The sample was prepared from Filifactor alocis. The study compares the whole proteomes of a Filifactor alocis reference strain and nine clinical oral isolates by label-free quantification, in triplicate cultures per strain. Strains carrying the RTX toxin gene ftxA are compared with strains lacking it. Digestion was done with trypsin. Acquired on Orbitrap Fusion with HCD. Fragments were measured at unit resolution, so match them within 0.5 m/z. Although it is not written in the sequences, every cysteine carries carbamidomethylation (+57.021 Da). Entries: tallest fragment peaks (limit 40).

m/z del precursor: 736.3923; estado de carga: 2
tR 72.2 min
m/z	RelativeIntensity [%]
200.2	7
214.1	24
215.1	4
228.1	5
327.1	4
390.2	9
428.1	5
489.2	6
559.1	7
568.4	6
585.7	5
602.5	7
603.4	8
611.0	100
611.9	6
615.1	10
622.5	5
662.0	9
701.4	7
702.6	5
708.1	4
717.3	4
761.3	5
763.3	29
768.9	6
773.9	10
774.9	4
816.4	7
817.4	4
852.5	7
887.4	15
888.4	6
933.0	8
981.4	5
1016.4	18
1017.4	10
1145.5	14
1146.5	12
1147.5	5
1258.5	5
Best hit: VNIEEADVLVSAGR [0.99]
Mods: none
Chemical formula: C62H106N18O23
Precursor mass error: +1.5 ppm
Share of listed intensity explained: 37%
Bonds covered: 9 of 13
Neutral mass: 1470.770 Da
Annotated peaks: 214.1 = b2 | 1016.4 = y10 | 887.4 = y9 | 1145.5 = y11 | 1146.5 = y11 iso1 | 1017.4 = y10 iso1 | 390.2 = y4 | 701.4 = y7 | 816.4 = y8 | 852.5 = b8-H2O | 602.5 = y6 | 489.2 = y5 | 888.4 = y9 iso1 | 1258.5 = y12 | 817.4 = y8 iso1 | 327.1 = b3